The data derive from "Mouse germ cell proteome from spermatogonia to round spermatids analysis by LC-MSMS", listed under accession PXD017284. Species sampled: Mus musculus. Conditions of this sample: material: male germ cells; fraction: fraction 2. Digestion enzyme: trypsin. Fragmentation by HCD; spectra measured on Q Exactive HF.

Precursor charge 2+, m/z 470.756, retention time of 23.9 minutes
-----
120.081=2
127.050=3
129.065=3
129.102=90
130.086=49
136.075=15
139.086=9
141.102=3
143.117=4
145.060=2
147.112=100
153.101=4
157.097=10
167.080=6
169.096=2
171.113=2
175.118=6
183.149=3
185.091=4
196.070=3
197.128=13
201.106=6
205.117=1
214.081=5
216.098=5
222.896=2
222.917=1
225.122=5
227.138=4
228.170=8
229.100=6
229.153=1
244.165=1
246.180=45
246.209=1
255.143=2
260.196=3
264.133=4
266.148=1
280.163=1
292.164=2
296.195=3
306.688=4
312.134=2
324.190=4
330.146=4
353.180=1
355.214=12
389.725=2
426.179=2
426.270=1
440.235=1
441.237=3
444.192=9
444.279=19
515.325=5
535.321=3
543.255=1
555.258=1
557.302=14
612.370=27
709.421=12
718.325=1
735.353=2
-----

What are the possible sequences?
GSSPPAPSLK
Confidence: 0.99

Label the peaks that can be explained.
* 147.112 = y1
* 260.196 = y2
* 444.279 = y4
* 612.370 = y6
* 306.688 = y6++
* 709.421 = y7
* 355.214 = y7++
* 145.060 = b2
* 129.102 = y1-H2O
* 130.086 = y1-NH3
* 426.270 = y4-H2O
* 389.725 = y8-H2O++
* 127.050 = b2-H2O
* 214.081 = b3-H2O
* 141.102 = PA-CO internal
* 157.097 = SP-CO internal
* 167.080 = SP-H2O internal
* 169.096 = PA internal
* 185.091 = SP internal
* 266.148 = PPA internal
* 353.180 = SPPA internal